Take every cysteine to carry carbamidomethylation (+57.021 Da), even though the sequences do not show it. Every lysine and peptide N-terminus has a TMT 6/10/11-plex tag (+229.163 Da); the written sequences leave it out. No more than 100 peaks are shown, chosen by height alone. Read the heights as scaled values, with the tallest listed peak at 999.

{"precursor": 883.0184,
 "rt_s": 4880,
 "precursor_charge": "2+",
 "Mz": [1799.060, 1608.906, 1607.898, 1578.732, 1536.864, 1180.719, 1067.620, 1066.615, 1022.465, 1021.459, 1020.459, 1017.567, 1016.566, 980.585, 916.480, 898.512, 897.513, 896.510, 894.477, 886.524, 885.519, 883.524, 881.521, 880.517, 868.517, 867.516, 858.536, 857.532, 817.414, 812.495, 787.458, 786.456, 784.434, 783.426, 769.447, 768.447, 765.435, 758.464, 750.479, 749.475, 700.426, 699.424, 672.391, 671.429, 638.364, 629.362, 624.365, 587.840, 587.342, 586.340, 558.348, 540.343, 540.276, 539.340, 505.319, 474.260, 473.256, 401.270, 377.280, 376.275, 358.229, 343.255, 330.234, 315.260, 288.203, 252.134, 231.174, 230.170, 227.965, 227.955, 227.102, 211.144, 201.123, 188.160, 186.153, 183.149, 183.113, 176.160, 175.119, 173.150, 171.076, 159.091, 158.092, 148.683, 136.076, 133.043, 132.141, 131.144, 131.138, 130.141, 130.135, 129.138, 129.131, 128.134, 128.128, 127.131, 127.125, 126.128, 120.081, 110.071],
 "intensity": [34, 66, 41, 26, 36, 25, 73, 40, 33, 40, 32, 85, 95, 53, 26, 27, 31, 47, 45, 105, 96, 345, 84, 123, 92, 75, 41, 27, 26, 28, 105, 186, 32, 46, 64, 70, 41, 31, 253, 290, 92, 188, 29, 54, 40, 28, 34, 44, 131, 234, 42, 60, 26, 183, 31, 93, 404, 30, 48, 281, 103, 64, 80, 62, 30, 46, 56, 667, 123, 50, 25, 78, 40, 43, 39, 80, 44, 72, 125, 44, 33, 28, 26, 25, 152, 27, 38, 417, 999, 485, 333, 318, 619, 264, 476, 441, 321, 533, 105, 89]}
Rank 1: QDLISVMPIYK - 99%
Molecular formula: C76[13C]8H139N15[15N]2O21S
Calculated monoisotopic mass: 1764.0261 Da
Error: -2.2 ppm
Bonds covered: 9 of 10
Protein match: Nuclear pore membrane glycoprotein 210 (Gp210, A1Z6H7)
Residues: 57-67
Organism: Drosophila melanogaster
Precursor neutral mass: 1764.022 Da
Stretches of unproven order: P8-I9
Fragment ions: 131.138 -> reporter ion | 230.170 -> intact tag | 129.131 -> reporter ion | 126.128 -> reporter ion | 130.141 -> reporter ion | 128.128 -> reporter ion | 127.131 -> reporter ion | 131.144 -> reporter ion | 473.256 -> b2 | 130.135 -> reporter ion | 127.125 -> reporter ion | 129.138 -> reporter ion | 749.475 -> y4 | 376.275 -> y1 | 128.134 -> reporter ion | 750.479 -> y4 M+1 | 586.340 -> b3 | 699.424 -> b4 | 786.456 -> b5 | 539.340 -> y2 | 136.076 -> immonium Y | 587.342 -> b3 M+1 | 880.517 -> y5 | 886.524 -> b6 M+1 | 787.458 -> b5 M+1 | 358.229 -> b1 | 885.519 -> b6 | 1016.566 -> b7 | 474.260 -> b2 M+1 | 700.426 -> b4 M+1 | 1017.567 -> b7 M+1 | 881.521 -> y5 M+1 | 330.234 -> a1 | 183.149 -> int PI-CO | 211.144 -> int PI | 867.516 -> b6-H2O | 768.447 -> b5-H2O | 769.447 -> b5-H2O M+1 | 540.343 -> y2 M+1 | 231.174 -> intact tag M+1 | 671.429 -> a4 | 377.280 -> y1 M+1 | 183.113 -> int IS-H2O | 558.348 -> a3 | 201.123 -> int IS | 1066.615 -> y7 | 132.141 -> reporter ion M+1 | 758.464 -> a5 | 857.532 -> a6

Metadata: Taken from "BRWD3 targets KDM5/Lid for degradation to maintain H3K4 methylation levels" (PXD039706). The sample material stems from Drosophila melanogaster. Conditions of this sample: material: embryos; time: 18-24 h after egg laying; extract: anti-HA immunoprecipitation; mixed conditions: BRWD3-HA IP and Oregon-R control IP, 3 replicates each. Proteins were proteolysed with trypsin. The instrument was Orbitrap Fusion, and the fragmentation method was HCD.